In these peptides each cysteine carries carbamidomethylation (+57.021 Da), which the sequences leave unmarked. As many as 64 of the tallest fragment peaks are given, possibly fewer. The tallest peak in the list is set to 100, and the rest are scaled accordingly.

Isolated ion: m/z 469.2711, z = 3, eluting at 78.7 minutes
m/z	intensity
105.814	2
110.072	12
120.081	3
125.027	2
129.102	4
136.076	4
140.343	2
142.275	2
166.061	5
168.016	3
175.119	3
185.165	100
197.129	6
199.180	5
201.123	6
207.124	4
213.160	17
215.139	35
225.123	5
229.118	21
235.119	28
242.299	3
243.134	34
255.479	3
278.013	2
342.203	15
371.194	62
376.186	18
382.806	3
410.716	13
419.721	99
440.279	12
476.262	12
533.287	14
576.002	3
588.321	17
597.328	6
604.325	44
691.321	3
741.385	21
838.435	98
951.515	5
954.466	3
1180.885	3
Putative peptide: LVELLPHAMNLR
ID confidence: 99%
Formula: C63H108N18O16S
Error: +0.2 ppm
Explained intensity: 87%
Cleavages seen: 8 of 11
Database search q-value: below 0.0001
Taxon: Bacillus subtilis
Stretches of unproven order: L1-V2, M9-L11
Peak labels: imm. H (110.072), y1 (175.119), a2 (185.165), internal-VE-28 (201.123), internal-PH-28 (207.124), b2 (213.160), internal-EL-28 (215.139), internal-EL-18 (225.123), internal-VE (229.118), internal-PH (235.119), internal-EL (243.134), b3 (342.203), y6^2 (371.194), y7^2 (419.721), y8^2 (476.262), y4 (533.287), y10-18^2 (588.321), y10^2 (597.328), y5 (604.325), y6 (741.385), y7 (838.435), y8 (951.515)

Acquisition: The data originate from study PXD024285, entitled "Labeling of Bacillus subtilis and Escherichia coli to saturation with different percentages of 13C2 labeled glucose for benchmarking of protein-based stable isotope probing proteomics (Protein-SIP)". Species in the dataset: Escherichia coli and Bacillus subtilis subsp. subtilis 6051-HGW. Conditions of this sample: strain: ATCC 6051; material: cells; medium: Bacillus minimal medium with glucose; treatment: glucose-2-13C labeling; dose: 0% 13C2 glucose (natural abundance). Protease for the digest: trypsin. Spectra were recorded on Q Exactive Plus using HCD fragmentation.